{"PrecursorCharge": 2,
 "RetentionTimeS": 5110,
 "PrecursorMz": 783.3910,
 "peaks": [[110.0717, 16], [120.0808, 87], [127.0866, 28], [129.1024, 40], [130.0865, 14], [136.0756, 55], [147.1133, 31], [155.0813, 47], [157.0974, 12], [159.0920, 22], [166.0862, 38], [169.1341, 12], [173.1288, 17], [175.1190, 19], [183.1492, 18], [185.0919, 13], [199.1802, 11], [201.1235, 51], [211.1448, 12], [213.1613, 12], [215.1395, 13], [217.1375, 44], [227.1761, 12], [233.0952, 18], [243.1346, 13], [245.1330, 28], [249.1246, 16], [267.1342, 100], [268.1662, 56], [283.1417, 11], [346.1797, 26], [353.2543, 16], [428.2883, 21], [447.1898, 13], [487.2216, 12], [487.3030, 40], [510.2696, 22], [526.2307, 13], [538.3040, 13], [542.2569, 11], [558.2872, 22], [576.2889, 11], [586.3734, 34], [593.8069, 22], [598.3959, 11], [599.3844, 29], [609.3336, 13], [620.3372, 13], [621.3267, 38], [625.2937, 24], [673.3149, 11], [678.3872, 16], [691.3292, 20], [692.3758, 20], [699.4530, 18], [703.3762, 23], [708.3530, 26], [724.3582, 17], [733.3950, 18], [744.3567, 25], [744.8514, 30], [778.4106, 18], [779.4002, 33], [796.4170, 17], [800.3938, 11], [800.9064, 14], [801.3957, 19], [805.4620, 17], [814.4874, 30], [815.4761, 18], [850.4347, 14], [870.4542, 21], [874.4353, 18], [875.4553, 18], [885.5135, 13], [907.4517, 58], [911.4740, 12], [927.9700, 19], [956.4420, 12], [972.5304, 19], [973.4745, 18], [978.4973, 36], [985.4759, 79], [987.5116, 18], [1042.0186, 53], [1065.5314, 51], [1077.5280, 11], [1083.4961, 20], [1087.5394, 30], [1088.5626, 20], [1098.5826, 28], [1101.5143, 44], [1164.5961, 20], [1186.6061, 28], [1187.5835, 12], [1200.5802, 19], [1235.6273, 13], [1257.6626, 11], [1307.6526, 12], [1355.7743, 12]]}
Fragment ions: 166.09: y1+ +F; 267.13: y2+ +T; 778.41: y8+; 875.46: y9+ +P; 245.13: b2+ +IM; 346.18: b3+ +T; 576.29: b5+ +MV; 1101.51: b11+; 1200.58: b12+ +V; 249.12: y2-H2O+; 1083.50: b11-H2O+; 217.14: a2+; 283.14: PNA internal; 447.19: TMVD internal; 510.27: PNAAGV internal; 120.08: imm. F
Likeliest peptide: IMTMVDPNAAGVVTF
Estimated probability: 0.99
Formula: C69H112N16O21S2
Calculated monoisotopic mass: 1564.7629 Da
Precursor error: +2.9 ppm
Intensity explained: 21%
Bond coverage: 9 of 14
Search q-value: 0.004
Organism: Mus musculus
Precursor neutral mass: 1564.767 Da

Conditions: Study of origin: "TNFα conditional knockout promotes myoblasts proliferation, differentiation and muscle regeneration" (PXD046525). The analysed material came from Mus musculus. The sample: material: primary myoblasts; genotype: floxed control (Tnf flox); time: 2 days differentiation; extract: nuclear protein fraction. The peptides come from proteins digested with trypsin. Measured on Orbitrap Exploris 480 (HCD).